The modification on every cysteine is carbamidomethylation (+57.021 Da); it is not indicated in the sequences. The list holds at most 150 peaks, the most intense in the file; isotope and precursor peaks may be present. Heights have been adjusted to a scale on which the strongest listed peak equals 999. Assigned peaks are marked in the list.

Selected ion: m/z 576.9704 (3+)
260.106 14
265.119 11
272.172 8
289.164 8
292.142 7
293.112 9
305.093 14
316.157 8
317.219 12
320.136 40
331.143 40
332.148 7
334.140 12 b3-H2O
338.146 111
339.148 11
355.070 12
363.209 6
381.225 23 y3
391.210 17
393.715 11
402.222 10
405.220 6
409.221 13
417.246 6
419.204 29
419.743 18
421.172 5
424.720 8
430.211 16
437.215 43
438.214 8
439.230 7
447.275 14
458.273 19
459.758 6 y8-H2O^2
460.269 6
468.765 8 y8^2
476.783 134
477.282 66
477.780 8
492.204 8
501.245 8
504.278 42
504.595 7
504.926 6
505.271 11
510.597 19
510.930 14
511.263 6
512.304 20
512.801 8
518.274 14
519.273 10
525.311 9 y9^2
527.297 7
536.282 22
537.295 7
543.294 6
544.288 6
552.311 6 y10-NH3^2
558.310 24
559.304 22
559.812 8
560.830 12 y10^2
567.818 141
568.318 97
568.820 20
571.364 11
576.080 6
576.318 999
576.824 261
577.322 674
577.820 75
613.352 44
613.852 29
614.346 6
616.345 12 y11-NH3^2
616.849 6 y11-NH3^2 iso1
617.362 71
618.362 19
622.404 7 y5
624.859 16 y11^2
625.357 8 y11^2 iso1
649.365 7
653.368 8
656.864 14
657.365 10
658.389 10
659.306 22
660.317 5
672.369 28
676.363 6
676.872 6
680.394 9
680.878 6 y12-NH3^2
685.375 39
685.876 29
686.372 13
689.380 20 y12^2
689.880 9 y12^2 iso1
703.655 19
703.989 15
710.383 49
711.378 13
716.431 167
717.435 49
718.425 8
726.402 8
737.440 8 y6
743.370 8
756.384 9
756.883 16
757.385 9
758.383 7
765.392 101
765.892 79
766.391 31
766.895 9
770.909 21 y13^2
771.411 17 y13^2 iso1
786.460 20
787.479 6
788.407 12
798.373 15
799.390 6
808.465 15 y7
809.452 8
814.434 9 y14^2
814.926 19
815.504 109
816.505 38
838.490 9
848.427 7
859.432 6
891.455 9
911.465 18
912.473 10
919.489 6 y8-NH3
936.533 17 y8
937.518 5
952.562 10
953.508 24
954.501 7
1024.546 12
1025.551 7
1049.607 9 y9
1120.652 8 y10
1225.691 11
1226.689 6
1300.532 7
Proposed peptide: TSYEQAIQADLKPHK - probable, 90%
Elemental formula: C76H121N21O25 | Precursor mass error: +3.0 ppm | Matched intensity: 5% | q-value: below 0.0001 | Taxon: Myxococcus xanthus | Neutral mass: 1727.889 Da | Stretches of unproven order: L11-K12, P13-K15
Further peaks fit a co-eluting peptide: AAVVMAAGAGATVTGPDNR, charge 3, m/z 576.96; its peaks: y2 at 289.164; y4 at 501.245; b6 at 543.294; y7 at 758.383; y8 at 859.432

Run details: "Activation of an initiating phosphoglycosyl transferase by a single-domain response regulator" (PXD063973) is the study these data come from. The material is from Myxococcus xanthus DK 1622. The sample: strain: DK1622 background; material: cells. Proteins were subjected to digestion with trypsin. MS2 spectra: HCD, acquired on Orbitrap Exploris 480.